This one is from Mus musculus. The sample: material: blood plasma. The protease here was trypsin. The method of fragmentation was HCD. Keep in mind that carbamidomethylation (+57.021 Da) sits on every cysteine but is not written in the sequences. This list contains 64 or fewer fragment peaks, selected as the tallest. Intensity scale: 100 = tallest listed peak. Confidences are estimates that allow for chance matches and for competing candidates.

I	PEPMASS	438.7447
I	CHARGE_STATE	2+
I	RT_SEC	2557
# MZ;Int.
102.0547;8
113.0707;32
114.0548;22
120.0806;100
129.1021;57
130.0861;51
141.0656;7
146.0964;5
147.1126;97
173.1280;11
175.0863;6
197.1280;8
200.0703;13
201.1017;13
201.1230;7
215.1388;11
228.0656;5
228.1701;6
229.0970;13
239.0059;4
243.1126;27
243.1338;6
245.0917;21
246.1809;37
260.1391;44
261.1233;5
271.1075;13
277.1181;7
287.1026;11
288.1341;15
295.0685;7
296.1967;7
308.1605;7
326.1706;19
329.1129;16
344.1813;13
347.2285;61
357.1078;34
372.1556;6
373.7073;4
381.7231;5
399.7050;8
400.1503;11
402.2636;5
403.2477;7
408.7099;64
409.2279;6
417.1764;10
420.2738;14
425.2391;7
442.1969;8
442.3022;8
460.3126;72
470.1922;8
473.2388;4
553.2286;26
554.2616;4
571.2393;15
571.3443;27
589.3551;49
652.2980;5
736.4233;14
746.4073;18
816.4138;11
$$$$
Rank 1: [Delta:H(2)C(2)]-NFEITVK - medium, 80%
Precursor neutral mass: 875.475 Da
Fragment assignments:
| m/z | ion |
|---|---|
| 102.0547 | immonium E |
| 113.0707 | a(1)+ |
| 120.0806 | immonium F |
| 129.1021 | y(1)-H2O+ |
| 130.0861 | y(1)-NH3+ |
| 141.0656 | b(1)+ |
| 147.1126 | y(1)+ |
| 173.1280 | internal TV-CO |
| 197.1280 | internal IT-H2O |
| 201.1230 | internal TV |
| 215.1388 | internal IT |
| 228.1701 | y(2)-H2O+ |
| 243.1338 | internal EI |
| 246.1809 | y(2)+ |
| 260.1391 | a(2)+ |
| 271.1075 | b(2)-NH3+ |
| 277.1181 | internal FE |
| 288.1341 | b(2)+ |
| 326.1706 | internal EIT-H2O |
| 344.1813 | internal EIT |
| 347.2285 | y(3)+ |
| 400.1503 | b(3)-NH3+ |
| 417.1764 | b(3)+ |
| 442.3022 | y(4)-H2O+ |
| 460.3126 | y(4)+ |
| 571.3443 | y(5)-H2O+ |
| 589.3551 | y(5)+ |
| 736.4233 | y(6)+ |